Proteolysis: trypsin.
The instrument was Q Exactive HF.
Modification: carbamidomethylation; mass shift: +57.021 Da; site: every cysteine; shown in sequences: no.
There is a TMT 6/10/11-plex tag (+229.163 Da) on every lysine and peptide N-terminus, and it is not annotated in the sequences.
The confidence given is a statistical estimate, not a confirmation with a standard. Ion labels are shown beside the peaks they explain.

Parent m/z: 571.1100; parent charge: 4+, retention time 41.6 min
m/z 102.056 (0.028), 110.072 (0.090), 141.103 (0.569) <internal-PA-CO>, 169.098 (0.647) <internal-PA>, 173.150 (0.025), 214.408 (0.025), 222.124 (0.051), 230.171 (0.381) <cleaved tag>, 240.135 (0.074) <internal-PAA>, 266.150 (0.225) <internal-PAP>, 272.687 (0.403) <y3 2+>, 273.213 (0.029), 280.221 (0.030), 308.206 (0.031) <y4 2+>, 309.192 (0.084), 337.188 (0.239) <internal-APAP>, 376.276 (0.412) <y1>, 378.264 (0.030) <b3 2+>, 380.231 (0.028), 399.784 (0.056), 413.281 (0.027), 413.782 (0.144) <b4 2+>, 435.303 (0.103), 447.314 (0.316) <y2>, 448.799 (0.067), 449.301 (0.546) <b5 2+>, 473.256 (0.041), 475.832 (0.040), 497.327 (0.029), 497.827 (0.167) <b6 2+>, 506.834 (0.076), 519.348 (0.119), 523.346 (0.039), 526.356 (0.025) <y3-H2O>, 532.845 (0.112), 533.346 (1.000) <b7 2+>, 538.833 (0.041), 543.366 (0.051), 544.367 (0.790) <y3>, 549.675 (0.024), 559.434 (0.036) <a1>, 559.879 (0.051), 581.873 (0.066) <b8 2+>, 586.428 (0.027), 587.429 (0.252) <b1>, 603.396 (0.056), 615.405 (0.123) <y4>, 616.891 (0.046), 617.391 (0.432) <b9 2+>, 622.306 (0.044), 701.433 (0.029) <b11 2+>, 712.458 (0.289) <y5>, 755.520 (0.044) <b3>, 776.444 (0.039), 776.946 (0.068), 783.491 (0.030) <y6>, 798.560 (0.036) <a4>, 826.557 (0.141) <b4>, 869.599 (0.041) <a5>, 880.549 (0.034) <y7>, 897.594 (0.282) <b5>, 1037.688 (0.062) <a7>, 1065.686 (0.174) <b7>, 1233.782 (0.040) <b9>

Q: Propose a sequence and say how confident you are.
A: KPAAAPAPAPAPAPAPAK
Probability correct: 0.99

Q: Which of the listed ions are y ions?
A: y1, y2, y3, y4, y5, y6 and y7.

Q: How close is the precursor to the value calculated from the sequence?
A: The deviation from the calculated m/z of 571.1054 is +8.0 ppm.

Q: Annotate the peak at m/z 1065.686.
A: The peak at m/z 1065.686 is b7: the first 7 residues (KPAAAPA), charge 1+.

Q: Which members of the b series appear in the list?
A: b1, b3, b4, b5, b6, b7, b8, b9 and b11.